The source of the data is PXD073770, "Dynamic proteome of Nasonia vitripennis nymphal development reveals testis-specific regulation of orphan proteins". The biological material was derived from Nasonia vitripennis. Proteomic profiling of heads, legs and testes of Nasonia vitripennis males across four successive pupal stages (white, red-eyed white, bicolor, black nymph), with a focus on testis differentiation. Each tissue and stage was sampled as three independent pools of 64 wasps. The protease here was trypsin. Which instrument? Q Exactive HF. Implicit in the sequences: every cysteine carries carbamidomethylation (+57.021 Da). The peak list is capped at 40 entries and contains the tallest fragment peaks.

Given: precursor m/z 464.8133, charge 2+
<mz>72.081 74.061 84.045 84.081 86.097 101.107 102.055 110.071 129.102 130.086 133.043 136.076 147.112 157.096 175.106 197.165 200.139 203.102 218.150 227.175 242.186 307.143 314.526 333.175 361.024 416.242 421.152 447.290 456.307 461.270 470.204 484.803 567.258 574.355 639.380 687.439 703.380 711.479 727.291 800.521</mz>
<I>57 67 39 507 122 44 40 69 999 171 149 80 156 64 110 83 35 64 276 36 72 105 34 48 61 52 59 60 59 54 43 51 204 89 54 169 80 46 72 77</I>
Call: KLIIKDAK
Chance of being right: 0.99
Formula: C43H81N11O11
Theoretical neutral mass: 927.6117 Da
Mass error: +0.4 ppm
Matched intensity: 62%
Bond coverage: 7 of 7
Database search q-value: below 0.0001
Observed mass: 927.612 Da
Order not shown by the fragments: none
Peak assignments: 84.081 immonium K-NH3; 86.097 immonium L/I; 101.107 a1; 129.102 y1-H2O; 130.086 y1-NH3; 147.112 y1; 200.139 y2-H2O; 218.150 y2; 242.186 b2; 333.175 y3; 461.270 y4; 574.355 y5; 687.439 y6; 711.479 b6; 800.521 y7